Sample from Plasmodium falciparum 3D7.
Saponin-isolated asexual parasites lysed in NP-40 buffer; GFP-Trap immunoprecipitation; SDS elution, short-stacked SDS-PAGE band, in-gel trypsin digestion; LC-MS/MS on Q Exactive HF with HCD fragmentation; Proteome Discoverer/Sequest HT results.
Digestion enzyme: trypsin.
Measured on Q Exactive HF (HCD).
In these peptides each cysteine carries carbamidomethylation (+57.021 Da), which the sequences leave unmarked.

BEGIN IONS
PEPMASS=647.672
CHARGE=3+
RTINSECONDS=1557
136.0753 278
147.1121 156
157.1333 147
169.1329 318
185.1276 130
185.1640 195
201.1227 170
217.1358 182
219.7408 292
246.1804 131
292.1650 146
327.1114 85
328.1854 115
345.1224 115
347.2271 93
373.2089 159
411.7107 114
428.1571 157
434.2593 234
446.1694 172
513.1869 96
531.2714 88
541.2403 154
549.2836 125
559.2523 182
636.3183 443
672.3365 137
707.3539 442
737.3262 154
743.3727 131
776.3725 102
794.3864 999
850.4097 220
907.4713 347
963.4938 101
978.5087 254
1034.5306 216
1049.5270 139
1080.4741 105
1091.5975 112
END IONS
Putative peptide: YKPSCTILALSASDSTVK (99%)
Modified residues: only the fixed ones
Formula: C84H141N21O29S
Observed mass: 1939.994 Da
Stretches of unproven order: Y1-K2, P3-T6
Fragment matches:
m/z 136.0753: Y immonium
m/z 147.1121: y1
m/z 157.1333: internal LA-CO
m/z 185.1276: internal LA
m/z 201.1227: internal LS
m/z 246.1804: y2
m/z 292.1650: b2
m/z 327.1114: internal PSC-H2O
m/z 345.1224: internal PSC
m/z 347.2271: y3
m/z 434.2593: y4
m/z 446.1694: internal PSCT
m/z 531.2714: y5-H2O
m/z 549.2836: y5
m/z 559.2523: internal PSCTI
m/z 636.3183: y6
m/z 672.3365: internal PSCTIL
m/z 707.3539: y7
m/z 737.3262: b6
m/z 776.3725: y8-H2O
m/z 794.3864: y8
m/z 850.4097: b7
m/z 907.4713: y9
m/z 963.4938: b8
m/z 978.5087: y10
m/z 1034.5306: b9
m/z 1091.5975: y11